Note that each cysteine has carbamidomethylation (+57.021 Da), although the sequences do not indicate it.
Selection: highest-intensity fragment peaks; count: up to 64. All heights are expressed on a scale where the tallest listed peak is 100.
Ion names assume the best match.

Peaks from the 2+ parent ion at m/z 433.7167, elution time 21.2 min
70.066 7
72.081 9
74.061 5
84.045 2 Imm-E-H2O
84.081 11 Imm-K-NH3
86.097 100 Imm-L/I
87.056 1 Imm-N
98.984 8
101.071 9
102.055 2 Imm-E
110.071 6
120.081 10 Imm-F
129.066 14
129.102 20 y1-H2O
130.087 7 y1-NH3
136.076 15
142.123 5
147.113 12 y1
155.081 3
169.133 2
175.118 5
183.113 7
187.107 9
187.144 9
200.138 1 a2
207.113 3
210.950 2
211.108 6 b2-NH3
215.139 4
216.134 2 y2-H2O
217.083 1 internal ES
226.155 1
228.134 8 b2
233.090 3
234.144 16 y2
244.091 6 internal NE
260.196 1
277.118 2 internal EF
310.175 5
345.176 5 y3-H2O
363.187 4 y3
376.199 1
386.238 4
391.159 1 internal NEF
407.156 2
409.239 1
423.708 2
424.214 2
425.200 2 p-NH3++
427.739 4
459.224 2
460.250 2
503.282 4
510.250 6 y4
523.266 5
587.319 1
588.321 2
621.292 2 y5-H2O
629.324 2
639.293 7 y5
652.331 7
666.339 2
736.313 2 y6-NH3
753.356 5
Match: LNEFESK
Certainty: 99%
Could also be: -
Elemental formula: C38H59N9O14 | Calculated mass: 865.4181 Da | Share of listed intensity explained: 57% | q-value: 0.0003 | Organism: Nasonia vitripennis | Observed mass: 865.419 Da

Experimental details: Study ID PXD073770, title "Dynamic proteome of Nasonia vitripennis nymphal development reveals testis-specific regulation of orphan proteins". In terms of species, the sample is from Nasonia vitripennis. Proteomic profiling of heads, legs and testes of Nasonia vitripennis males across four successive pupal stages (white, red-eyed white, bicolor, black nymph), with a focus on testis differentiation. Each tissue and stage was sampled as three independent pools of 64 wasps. Digestion was done with trypsin. Run on Q Exactive HF.